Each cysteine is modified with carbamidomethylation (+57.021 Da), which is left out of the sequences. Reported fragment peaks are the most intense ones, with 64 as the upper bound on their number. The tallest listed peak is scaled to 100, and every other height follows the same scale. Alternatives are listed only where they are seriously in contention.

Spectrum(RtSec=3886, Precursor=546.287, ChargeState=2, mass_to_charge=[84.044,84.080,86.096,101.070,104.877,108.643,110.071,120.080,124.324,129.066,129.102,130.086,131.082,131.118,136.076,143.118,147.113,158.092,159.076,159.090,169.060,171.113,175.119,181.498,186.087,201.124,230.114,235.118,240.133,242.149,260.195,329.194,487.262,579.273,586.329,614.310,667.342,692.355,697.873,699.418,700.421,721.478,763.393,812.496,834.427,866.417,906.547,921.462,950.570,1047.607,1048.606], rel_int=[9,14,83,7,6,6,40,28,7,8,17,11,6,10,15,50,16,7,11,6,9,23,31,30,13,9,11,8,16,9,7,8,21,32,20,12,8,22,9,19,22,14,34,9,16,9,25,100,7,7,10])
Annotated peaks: 86.10 immonium L/I, 131.08 int SA-CO, 143.12 a2, 158.09 y1-NH3, 159.08 int SA, 159.09 immonium W, 171.11 b2, 175.12 y1, 201.12 int IS, 230.11 int SAA, 240.13 b3-H2O, 579.27 y4, 692.36 y5, 763.39 y6, 834.43 y7, 921.46 y8
Proposed peptides:
#1 AVSAAISWMR, confident
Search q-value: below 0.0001; Source protein: SPRY domain-containing protein (TGME49_293060, A0A125YSA5); Order not fixed by the main ion series: A1-V2, S7-M9

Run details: Origin (species): Toxoplasma gondii ME49. Sample details: strain: ME49; extract: in-gel tryptic digest. Enzyme used for proteolysis: trypsin. Instrument of acquisition: Orbitrap Eclipse.